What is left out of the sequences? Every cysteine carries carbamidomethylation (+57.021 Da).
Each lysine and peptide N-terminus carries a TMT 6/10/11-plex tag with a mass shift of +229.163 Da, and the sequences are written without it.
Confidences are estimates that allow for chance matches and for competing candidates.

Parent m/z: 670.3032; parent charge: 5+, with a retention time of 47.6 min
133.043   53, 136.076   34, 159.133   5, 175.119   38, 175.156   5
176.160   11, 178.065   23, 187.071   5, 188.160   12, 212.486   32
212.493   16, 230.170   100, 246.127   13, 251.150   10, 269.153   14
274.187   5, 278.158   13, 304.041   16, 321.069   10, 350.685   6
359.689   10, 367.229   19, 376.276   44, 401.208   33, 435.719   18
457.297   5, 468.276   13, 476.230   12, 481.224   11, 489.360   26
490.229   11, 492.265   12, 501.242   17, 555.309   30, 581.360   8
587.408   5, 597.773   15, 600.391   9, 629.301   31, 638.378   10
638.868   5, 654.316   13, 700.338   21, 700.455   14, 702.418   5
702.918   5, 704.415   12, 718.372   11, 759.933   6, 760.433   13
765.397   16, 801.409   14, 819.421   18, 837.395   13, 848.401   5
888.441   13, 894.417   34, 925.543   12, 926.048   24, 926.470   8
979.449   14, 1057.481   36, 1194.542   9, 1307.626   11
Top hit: HTSYTCICCSGENAAVLHYGHAGAPNDR
Confidence: 0.99
Other candidates: nothing close
PTMs: only the fixed ones
Formula: C136[13C]4H212N43[15N]O46S3
Monoisotopic mass: 3346.4869 Da
Mass error: -2.2 ppm
Bond coverage: 15 of 27
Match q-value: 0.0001
Peak assignments:
133.043   53 [Imm-C(cam)], 136.076   34 [Imm-Y], 159.133   5 [?], 175.119   38 [y1], 175.156   5 [?]
176.160   11 [?], 178.065   23 [?], 187.071   5 [int(GE)], 188.160   12 [?], 212.486   32 [?]
212.493   16 [?], 230.170   100 [tag ion], 246.127   13 [?], 251.150   10 [int(LH)], 269.153   14 [b3-H2O²⁺]
274.187   5 [?], 278.158   13 [b3²⁺], 304.041   16 [?], 321.069   10 [int(CC)], 350.685   6 [b4-H2O²⁺]
359.689   10 [b4²⁺], 367.229   19 [b1], 376.276   44 [?], 401.208   33 [b5-H2O²⁺], 435.719   18 [?]
457.297   5 [?], 468.276   13 [b2], 476.230   12 [?], 481.224   11 [b6-H2O²⁺], 489.360   26 [?]
490.229   11 [b6²⁺], 492.265   12 [?], 501.242   17 [y4], 555.309   30 [b3], 581.360   8 [?]
587.408   5 [?], 597.773   15 [y11²⁺], 600.391   9 [?], 629.301   31 [y6], 638.378   10 [?]
638.868   5 [?], 654.316   13 [y12²⁺], 700.338   21 [y7], 700.455   14 [?], 702.418   5 [?]
702.918   5 [?], 704.415   12 [?], 718.372   11 [b4], 759.933   6 [?], 760.433   13 [?]
765.397   16 [?], 801.409   14 [b5-H2O], 819.421   18 [b5], 837.395   13 [y8], 848.401   5 [?]
888.441   13 [?], 894.417   34 [y9], 925.543   12 [?], 926.048   24 [?], 926.470   8 [?]
979.449   14 [b6], 1057.481   36 [y10], 1194.542   9 [y11], 1307.626   11 [y12]

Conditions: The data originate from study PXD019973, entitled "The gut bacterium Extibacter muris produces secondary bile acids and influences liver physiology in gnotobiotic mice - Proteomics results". Species sampled: Mus musculus. Proteins were digested with trypsin. The data come from Q Exactive HF.